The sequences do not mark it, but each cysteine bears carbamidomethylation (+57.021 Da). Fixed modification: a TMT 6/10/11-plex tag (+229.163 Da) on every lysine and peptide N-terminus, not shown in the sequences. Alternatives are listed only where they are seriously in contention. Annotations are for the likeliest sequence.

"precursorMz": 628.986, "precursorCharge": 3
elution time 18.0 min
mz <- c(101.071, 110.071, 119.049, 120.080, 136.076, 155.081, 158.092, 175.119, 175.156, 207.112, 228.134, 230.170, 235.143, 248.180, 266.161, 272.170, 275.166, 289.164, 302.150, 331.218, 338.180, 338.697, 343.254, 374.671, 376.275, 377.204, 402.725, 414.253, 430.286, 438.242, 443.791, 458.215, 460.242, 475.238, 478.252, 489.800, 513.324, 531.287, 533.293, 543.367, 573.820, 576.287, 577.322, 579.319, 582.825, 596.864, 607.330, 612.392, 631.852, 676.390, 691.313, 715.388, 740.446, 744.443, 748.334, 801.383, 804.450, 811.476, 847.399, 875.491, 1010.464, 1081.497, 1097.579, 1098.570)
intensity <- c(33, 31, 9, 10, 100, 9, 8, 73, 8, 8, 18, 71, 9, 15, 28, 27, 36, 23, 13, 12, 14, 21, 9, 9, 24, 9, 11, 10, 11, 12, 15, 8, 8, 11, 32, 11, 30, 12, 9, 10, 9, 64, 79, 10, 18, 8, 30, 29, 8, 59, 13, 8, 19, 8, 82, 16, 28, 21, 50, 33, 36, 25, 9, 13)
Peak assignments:
* 101.071 = immonium Q
* 110.071 = immonium H
* 136.076 = immonium Y
* 158.092 = y_1-NH3
* 175.119 = y_1
* 228.134 = internal VQ
* 230.170 = intact tag
* 338.180 = y_2
* 374.671 = y_6^2
* 377.204 = b_1
* 414.253 = b_2-CH4SO
* 458.215 = y_3-NH3
* 460.242 = b_2-H2O
* 475.238 = y_3
* 478.252 = b_2
* 513.324 = b_3-CH4SO
* 576.287 = y_4
* 577.322 = b_3
* 612.392 = b_4-CH4SO
* 676.390 = b_4
* 691.313 = y_5
* 740.446 = b_5-CH4SO
* 748.334 = y_6
* 804.450 = b_5
* 847.399 = y_7
* 875.491 = b_6
* 1010.464 = y_8
* 1081.497 = y_9
Best candidate: M(+15.99)TVVQAYVGDTHYR [0.99]
PTMs: oxidation on M1
Chemical formula: C80[13C]4H130N21[15N]O25S
Calculated mass: 1883.9403 Da
Explained intensity: 66%
Bonds covered: 13 of 13
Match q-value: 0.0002
Protein match: Calcium-transporting ATPase (ATP2B4, A0A1D5PJX0)
Position in protein: 476-489
Protein's organism: Gallus gallus
Measured neutral mass: 1883.936 Da

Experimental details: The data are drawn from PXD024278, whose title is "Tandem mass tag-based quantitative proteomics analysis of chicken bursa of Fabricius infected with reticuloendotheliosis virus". Biological source: Gallus gallus. Experimental condition: strain: specific-pathogen-free chicken; material: bursa of Fabricius; fraction: 5. The enzyme used for digestion was trypsin. Tandem mass spectra were obtained on Q Exactive Plus by means of HCD fragmentation.